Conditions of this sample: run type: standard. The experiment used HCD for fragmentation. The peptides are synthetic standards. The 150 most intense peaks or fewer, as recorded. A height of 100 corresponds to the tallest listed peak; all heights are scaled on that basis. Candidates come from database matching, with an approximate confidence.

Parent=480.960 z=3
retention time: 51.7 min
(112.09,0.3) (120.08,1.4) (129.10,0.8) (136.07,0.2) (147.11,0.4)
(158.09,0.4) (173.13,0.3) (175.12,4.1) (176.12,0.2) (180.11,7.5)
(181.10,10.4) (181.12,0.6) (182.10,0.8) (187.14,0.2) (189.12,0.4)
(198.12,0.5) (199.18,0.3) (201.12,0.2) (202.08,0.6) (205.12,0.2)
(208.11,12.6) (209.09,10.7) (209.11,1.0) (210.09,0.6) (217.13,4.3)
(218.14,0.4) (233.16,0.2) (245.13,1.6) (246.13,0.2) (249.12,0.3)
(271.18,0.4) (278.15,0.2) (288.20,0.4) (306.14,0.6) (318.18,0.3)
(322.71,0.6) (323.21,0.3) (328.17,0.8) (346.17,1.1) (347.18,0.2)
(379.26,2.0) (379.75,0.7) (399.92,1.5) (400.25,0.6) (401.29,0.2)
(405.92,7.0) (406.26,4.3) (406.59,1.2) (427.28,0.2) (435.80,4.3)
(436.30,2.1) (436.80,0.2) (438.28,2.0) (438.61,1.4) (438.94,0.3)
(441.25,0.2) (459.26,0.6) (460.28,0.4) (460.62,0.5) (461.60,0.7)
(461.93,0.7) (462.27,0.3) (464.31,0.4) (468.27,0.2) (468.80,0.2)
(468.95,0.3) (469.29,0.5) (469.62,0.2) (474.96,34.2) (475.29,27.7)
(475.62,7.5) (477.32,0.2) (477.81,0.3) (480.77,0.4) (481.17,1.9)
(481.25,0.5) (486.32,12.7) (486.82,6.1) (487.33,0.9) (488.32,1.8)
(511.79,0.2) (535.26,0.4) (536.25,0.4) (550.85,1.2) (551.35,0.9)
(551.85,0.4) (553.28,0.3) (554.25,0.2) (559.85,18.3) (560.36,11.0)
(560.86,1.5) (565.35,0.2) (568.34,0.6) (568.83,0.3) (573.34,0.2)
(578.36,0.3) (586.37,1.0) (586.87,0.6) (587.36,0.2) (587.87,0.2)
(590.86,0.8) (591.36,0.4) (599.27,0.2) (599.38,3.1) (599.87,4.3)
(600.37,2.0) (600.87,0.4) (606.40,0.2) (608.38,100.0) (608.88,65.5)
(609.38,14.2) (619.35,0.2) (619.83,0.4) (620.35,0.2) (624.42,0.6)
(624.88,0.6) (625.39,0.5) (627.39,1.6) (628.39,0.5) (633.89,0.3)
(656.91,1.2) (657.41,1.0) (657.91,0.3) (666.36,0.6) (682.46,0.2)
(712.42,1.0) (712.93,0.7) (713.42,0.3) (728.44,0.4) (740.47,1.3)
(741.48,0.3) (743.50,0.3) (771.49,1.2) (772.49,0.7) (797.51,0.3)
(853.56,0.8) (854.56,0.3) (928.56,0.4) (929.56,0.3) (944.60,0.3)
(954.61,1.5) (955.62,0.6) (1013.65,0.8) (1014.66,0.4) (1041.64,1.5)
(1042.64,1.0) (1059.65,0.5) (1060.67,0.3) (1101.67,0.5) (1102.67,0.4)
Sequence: QPPFTLIRSLLR 0.99
Elemental formula: C67H113N19O16; Theoretical neutral mass: 1439.8613 Da; Intensity explained: 87%; Order not shown by the fragments: none
Peaks accounted for: 175.12 y1; 288.20 y2; 401.29 y3; 488.32 y4; 322.71 y5²⁺; 379.26 y6²⁺; 435.80 y7²⁺; 486.32 y8²⁺; 559.85 y9²⁺; 608.38 y10²⁺; 405.92 y10³⁺; 656.91 y11²⁺; 438.28 y11³⁺; 633.89 b11²⁺; 158.09 y1-NH3; 271.18 y2-NH3; 627.39 y5-NH3; 740.47 y6-NH3; 853.56 y7-NH3; 427.28 y7-NH3²⁺; 954.61 y8-NH3; 477.32 y8-H2O²⁺; 477.81 y8-NH3²⁺; 1101.67 y9-NH3; 550.85 y9-H2O²⁺; 599.38 y10-H2O²⁺; 599.87 y10-NH3²⁺; 208.11 b2-H2O; 209.09 b2-NH3; 306.14 b3-NH3; 553.28 b5-H2O; 666.36 b6-H2O; 468.27 b8-H2O²⁺; 511.79 b9-H2O²⁺; 568.34 b10-H2O²⁺; 624.88 b11-H2O²⁺; 198.12 a2; 474.96 parent-H2O³⁺; 173.13 internal-SL-CO; 201.12 internal-SL; 217.13 internal-PF-CO; 245.13 internal-PF; 249.12 internal-FT; 328.17 internal-PFT-H2O; 346.17 internal-PFT; 459.26 internal-PFTL; 475.29 internal-FTLI; 728.44 internal-PFTLIR; 112.09 immonium R-NH3; 120.08 immonium F; 176.12 y1 iso1; 209.11 b2-H2O iso1; 210.09 b2-NH3 iso1; 218.14 internal-PF-CO iso1; 246.13 internal-PF iso1; 323.21 y5²⁺ iso1; 347.18 internal-PFT iso1; 379.75 y6²⁺ iso1; 406.26 y10³⁺ iso1; 406.59 y10³⁺ iso2; 436.30 y7²⁺ iso1; 436.80 y7²⁺ iso2; 438.61 y11³⁺ iso1; 438.94 y11³⁺ iso2; 486.82 y8²⁺ iso1; 487.33 y8²⁺ iso2; 551.35 y9-H2O²⁺ iso1; 551.85 y9-H2O²⁺ iso2; 560.36 y9²⁺ iso1; 560.86 y9²⁺ iso2; 600.37 y10-NH3²⁺ iso1; 600.87 y10-NH3²⁺ iso2; 608.88 y10²⁺ iso1; 609.38 y10²⁺ iso2; 628.39 y5-NH3 iso1; 657.41 y11²⁺ iso1; 657.91 y11²⁺ iso2; 741.48 y6-NH3 iso1; 955.62 y8-NH3 iso1; 1102.67 y9-NH3 iso1